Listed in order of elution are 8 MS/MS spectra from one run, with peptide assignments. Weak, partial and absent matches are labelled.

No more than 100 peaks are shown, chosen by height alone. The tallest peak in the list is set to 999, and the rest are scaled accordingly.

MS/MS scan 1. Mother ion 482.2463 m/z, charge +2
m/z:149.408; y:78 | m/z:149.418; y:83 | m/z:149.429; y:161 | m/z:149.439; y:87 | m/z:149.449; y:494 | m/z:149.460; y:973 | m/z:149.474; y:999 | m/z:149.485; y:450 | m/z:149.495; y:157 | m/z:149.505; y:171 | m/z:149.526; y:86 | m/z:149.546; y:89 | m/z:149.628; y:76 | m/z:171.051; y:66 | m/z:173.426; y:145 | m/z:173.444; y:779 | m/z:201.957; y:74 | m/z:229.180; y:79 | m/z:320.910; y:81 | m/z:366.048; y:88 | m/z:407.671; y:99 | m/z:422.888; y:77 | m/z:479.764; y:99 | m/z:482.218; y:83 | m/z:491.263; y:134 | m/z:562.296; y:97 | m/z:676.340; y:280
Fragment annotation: 491.26 y4, 562.30 y5, 676.34 y6
Call: STVNASQTR (likely, 80%)

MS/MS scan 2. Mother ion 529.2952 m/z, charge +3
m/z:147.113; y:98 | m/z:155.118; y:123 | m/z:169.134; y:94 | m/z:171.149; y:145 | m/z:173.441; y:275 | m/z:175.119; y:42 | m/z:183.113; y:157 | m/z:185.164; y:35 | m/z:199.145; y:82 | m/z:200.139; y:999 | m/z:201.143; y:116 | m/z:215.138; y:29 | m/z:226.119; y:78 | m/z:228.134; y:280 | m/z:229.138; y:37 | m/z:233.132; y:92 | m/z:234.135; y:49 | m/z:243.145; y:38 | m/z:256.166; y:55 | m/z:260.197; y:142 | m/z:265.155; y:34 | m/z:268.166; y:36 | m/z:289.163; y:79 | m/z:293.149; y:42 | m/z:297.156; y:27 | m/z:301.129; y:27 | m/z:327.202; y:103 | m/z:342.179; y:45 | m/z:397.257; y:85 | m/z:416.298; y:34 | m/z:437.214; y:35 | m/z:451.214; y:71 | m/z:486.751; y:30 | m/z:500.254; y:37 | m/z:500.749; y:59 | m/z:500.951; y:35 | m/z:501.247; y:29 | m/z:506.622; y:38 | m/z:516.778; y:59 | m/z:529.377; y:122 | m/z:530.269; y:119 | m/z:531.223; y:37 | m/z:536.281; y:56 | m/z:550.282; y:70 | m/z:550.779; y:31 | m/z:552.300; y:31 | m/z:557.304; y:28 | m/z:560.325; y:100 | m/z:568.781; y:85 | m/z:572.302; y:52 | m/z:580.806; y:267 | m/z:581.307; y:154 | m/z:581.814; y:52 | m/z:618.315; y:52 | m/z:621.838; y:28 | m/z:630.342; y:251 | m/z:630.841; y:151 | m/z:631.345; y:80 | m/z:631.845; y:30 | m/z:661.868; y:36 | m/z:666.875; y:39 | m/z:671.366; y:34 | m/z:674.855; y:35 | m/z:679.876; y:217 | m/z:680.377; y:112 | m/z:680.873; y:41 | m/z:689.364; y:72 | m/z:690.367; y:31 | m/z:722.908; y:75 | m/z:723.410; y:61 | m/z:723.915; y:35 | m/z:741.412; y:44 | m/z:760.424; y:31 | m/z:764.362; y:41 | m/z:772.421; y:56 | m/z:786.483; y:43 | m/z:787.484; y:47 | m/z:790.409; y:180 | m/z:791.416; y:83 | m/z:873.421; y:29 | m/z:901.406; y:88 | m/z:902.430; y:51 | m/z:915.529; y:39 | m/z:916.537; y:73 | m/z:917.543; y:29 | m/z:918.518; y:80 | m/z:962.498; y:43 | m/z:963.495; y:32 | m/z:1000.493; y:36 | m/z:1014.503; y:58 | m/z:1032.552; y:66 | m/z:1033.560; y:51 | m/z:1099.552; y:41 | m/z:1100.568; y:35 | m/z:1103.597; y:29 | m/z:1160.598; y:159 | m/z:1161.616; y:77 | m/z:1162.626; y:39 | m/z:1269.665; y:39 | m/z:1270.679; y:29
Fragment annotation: 147.11 y1, 260.20 y2, 397.26 y3, 560.33 y4, 689.36 y5, 790.41 y6, 918.52 y7, 1032.55 y8, 516.78 y8++, 1103.60 y9, 552.30 y9++, 1160.60 y10, 580.81 y10++, 630.34 y11++, 679.88 y12++, 228.13 b2, 327.20 b3, 572.30 y10-NH3++, 621.84 y11-NH3++, 671.37 y12-NH3++, 200.14 a2, 171.15 internal-VV-CO, 199.15 internal-VV, 243.15 internal-NK, 256.17 internal-VVG, 301.13 internal-YH, 342.18 internal-VGAN, 531.22 internal-TEYH, 201.14 a2 iso1, 229.14 b2 iso1, 581.31 y10++ iso1, 581.81 y10++ iso2, 630.84 y11++ iso1, 631.35 y11++ iso2, 631.85 y11++ iso3, 680.38 y12++ iso1, 680.87 y12++ iso2, 690.37 y5 iso1, 791.42 y6 iso1, 1033.56 y8 iso1
Call: NIVVGANKTEYHIK (near certain, 99%)
Formula: C71H116N20O21
Mass error: +0.9 ppm
Protein's organism: Clostridioides difficile
Order not shown by the fragments: N1-I2

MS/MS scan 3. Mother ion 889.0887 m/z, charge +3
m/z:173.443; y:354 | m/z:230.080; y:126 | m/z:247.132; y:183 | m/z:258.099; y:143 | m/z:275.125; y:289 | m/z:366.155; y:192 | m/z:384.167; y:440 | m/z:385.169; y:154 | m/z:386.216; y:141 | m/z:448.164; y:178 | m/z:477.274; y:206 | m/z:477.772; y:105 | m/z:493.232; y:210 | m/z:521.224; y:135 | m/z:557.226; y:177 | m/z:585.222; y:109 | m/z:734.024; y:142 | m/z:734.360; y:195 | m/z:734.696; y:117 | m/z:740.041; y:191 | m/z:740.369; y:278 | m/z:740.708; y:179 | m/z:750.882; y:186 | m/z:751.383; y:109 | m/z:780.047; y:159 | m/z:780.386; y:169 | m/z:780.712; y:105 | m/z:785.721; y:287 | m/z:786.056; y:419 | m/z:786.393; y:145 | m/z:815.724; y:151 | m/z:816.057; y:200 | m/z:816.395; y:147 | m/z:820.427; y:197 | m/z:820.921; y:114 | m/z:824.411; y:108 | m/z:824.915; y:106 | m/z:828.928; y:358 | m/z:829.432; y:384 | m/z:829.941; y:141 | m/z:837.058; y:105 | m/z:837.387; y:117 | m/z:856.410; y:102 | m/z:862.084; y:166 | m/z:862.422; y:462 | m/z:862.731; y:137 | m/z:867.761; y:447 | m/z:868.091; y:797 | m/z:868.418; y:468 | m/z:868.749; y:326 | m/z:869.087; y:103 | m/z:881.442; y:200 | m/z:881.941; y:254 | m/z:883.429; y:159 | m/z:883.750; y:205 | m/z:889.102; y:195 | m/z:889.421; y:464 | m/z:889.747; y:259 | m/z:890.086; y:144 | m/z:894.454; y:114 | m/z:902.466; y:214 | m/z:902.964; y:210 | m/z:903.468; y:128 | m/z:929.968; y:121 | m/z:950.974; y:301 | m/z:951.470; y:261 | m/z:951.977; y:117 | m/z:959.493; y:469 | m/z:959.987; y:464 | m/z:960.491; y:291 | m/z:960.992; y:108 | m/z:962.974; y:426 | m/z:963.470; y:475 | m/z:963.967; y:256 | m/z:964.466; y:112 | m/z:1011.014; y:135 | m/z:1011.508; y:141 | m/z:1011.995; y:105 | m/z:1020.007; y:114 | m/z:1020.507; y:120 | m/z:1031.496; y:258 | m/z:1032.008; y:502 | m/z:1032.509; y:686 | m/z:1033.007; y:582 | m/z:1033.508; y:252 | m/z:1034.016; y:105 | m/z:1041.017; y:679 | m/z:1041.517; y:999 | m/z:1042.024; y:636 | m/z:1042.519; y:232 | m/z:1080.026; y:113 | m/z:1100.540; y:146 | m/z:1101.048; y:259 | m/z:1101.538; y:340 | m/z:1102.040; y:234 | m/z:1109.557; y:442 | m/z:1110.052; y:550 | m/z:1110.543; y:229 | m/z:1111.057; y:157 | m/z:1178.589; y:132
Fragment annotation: 386.22 y4, 477.27 y9++, 828.93 y16++, 902.47 y17++, 959.49 y18++, 1041.02 y19++, 1109.56 y20++, 785.72 y21+++, 448.16 b3, 585.22 b4, 820.43 y16-NH3++, 950.97 y18-NH3++, 1032.01 y19-H2O++, 1100.54 y20-H2O++, 1101.05 y20-NH3++, 384.17 b3-CH4SO, 521.22 b4-CH4SO, 557.23 a4, 883.43 parent-NH3+++, 385.17 b3-CH4SO iso1, 477.77 y9++ iso1, 786.06 y21+++ iso1, 786.39 y21+++ iso2, 820.92 y16-NH3++ iso1, 829.43 y16++ iso1, 829.94 y16++ iso2, 902.96 y17++ iso1, 903.47 y17++ iso2, 951.47 y18-NH3++ iso1, 951.98 y18-NH3++ iso2, 959.99 y18++ iso1, 960.49 y18++ iso2, 960.99 y18++ iso3, 1032.51 y19-H2O++ iso1, 1033.01 y19-H2O++ iso2, 1033.51 y19-H2O++ iso3, 1041.52 y19++ iso1, 1042.02 y19++ iso2, 1042.52 y19++ iso3, 1110.05 y20++ iso1
Call: YM(ox)HHYNFPAYSVGEARPSRGPGR (very likely, 90%)
Formula: C118H169N37O33S
Mass error: +1.4 ppm
Protein's organism: Clostridioides difficile
Order not shown by the fragments: Y1-M2, P8-E14, A15-R19, G20-R23

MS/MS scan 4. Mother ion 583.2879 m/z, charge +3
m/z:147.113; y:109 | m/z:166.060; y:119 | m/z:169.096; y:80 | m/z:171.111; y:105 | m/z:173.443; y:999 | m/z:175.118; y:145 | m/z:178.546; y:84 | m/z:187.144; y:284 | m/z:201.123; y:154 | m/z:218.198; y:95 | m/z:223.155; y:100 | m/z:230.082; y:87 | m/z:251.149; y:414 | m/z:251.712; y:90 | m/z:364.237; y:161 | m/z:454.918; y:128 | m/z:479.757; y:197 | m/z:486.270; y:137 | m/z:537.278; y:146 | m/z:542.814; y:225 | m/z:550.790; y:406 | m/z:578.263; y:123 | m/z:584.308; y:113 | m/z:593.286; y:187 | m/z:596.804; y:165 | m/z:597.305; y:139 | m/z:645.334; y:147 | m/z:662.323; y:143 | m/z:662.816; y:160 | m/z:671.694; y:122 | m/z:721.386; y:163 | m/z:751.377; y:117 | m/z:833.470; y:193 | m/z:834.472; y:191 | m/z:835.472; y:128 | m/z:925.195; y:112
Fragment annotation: no assignments
Call: no reliable match

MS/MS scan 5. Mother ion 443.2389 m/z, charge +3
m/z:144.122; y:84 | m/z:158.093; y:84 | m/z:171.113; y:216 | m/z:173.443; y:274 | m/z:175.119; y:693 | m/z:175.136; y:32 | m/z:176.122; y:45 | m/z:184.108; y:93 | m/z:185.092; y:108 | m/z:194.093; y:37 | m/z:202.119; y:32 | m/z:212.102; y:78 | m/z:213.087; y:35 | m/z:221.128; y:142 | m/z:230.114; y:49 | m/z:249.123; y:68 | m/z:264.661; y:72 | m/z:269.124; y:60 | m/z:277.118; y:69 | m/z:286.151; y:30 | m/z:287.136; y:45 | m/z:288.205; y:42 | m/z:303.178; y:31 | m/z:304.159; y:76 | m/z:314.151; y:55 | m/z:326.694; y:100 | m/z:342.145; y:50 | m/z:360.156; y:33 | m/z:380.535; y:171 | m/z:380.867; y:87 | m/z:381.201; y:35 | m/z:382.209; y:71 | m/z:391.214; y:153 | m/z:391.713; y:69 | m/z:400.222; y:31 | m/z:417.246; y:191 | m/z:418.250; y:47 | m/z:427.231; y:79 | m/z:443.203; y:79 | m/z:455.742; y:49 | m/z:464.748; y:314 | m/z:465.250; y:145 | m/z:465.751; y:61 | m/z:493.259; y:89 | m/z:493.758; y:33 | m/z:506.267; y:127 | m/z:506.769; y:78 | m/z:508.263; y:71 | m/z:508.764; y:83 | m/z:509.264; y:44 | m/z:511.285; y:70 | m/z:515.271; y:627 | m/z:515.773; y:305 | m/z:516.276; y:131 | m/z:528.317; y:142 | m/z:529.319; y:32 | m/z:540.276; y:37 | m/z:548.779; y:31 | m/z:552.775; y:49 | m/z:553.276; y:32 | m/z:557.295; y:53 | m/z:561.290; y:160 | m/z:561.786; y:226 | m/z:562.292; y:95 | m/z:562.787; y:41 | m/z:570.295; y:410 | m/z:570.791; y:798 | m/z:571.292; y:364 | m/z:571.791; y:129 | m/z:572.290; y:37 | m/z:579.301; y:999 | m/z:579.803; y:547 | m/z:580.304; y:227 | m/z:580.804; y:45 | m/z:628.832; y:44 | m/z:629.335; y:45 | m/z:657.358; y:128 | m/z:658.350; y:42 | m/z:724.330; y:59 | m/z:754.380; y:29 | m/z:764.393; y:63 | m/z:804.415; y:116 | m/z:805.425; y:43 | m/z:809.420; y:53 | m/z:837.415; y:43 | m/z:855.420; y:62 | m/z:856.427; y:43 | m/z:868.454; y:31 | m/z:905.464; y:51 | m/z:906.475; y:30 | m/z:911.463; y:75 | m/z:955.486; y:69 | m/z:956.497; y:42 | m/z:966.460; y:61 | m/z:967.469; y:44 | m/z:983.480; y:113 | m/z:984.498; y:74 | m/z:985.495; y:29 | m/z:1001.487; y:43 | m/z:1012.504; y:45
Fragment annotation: no assignments
Call: no peptide assigned

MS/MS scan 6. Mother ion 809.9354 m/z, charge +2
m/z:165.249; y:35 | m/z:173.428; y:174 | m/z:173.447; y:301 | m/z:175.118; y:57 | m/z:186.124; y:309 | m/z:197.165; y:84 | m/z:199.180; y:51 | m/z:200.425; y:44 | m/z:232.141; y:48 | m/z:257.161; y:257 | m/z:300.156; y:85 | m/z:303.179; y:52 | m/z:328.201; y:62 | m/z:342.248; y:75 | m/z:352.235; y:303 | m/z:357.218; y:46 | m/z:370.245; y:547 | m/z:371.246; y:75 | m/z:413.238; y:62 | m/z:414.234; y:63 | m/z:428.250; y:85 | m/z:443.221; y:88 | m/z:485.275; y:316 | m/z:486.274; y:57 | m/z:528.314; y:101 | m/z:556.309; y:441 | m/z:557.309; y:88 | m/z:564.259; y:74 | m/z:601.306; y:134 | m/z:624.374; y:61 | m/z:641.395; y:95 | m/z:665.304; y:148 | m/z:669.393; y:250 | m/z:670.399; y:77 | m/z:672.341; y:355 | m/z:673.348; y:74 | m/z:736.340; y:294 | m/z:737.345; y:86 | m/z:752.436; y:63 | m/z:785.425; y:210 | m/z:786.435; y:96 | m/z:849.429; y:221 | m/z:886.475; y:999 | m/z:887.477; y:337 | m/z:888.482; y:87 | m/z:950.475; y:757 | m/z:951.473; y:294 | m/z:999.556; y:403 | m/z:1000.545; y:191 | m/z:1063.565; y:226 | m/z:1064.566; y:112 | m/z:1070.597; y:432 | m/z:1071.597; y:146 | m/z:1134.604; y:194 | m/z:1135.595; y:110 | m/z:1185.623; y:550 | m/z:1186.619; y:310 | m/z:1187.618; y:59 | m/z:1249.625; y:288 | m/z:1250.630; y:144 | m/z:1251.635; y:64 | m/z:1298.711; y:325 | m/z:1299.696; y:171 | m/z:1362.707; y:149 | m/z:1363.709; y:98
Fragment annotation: 175.12 y1, 232.14 y2, 303.18 y3, 564.26 y5, 665.30 y6, 736.34 y7, 849.43 y8, 950.48 y9, 1063.57 y10, 1134.60 y11, 1249.63 y12, 1362.71 y13, 257.16 b3, 370.25 b4, 485.28 b5, 556.31 b6, 669.39 b7, 528.31 b11++, 601.31 y6-CH4SO, 672.34 y7-CH4SO, 785.43 y8-CH4SO, 886.48 y9-CH4SO, 999.56 y10-CH4SO, 1070.60 y11-CH4SO, 1185.62 y12-CH4SO, 1298.71 y13-CH4SO, 352.24 b4-H2O, 752.44 b8-H2O, 342.25 a4, 641.40 a7, 186.12 internal-GK, 300.16 internal-LDA, 413.24 internal-LDAI, 414.23 internal-GKLD, 428.25 internal-KLDA, 371.25 b4 iso1, 486.27 b5 iso1, 557.31 b6 iso1, 670.40 b7 iso1, 673.35 y7-CH4SO iso1, 737.35 y7 iso1, 786.44 y8-CH4SO iso1, 887.48 y9-CH4SO iso1, 888.48 y9-CH4SO iso2, 951.47 y9 iso1, 1064.57 y10 iso1, 1071.60 y11-CH4SO iso1, 1186.62 y12-CH4SO iso1, 1187.62 y12-CH4SO iso2, 1250.63 y12 iso1, 1251.64 y12 iso2, 1363.71 y13 iso1
Call: AGKLDAITIATNM(ox)AGR (near certain, 99%)
Formula: C67H119N21O23S
Mass error: +3.3 ppm
Protein's organism: Clostridioides difficile
Order not shown by the fragments: A1-K3, N12-M13

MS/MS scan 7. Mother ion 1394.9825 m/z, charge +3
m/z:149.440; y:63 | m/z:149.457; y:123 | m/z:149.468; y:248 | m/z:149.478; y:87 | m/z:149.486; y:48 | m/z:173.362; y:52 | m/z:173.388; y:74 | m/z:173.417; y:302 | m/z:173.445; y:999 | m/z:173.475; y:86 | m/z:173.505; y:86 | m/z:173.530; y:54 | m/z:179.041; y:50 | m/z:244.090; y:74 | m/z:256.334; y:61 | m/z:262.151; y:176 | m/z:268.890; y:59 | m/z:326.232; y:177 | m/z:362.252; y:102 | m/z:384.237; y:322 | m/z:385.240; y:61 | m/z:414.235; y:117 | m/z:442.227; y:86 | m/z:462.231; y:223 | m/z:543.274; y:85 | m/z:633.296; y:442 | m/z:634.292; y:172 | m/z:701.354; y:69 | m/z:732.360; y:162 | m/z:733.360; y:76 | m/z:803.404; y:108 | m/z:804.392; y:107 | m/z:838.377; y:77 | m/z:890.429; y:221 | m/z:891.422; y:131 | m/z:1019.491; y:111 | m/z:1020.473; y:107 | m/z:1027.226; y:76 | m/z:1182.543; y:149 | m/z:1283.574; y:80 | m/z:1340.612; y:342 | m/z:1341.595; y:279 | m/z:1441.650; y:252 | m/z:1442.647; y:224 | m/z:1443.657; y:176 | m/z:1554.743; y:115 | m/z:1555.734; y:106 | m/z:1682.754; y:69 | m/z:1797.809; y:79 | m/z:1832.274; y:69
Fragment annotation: no assignments
Call: unknown

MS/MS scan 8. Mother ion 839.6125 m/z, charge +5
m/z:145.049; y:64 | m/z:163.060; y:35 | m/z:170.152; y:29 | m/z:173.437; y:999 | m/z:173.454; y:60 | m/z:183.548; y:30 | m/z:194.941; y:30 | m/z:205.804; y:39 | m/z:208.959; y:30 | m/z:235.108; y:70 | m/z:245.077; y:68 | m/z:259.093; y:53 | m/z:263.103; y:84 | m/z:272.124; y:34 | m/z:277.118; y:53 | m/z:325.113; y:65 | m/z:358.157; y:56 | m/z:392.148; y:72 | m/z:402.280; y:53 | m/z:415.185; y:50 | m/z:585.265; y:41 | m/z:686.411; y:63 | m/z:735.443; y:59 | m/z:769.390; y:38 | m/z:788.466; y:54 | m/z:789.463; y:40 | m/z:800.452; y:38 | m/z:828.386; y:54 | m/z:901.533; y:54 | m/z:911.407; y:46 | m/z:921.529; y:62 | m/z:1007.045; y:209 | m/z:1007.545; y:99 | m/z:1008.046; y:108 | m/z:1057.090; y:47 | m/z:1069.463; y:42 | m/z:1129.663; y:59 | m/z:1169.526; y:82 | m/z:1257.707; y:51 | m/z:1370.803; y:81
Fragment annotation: 402.28 y3, 788.47 y6, 901.53 y7, 1129.66 y9, 1257.71 y10, 1370.80 y11, 735.44 y12++, 1007.05 y17++, 259.09 b2, 828.39 b7, 1169.53 b10-H2O, 585.27 b10-H2O++, 272.12 internal-VGD, 392.15 internal-EDF, 415.19 internal-GDIE, 789.46 y6 iso1, 1007.55 y17++ iso1, 1008.05 y17++ iso2
Call: EETLAHFEETLEDFEDFVGDIEEVLQDIIKEEVRK (very likely, 90%)
Formula: C186H285N43O67
Mass error: +1.1 ppm
Protein's organism: Clostridioides difficile
Order not shown by the fragments: T3-F7, E8-V18, G19-E23, D27-I28, K30-E32, V33-K35

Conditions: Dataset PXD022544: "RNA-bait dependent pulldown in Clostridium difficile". Organism: Clostridioides difficile 630. Conditions of this sample: strain: 630; material: cell lysate; extract: RNA-bait pull-down eluate (streptavidin beads). Proteins were subjected to digestion with trypsin. Fragmentation by HCD; spectra measured on Orbitrap Fusion.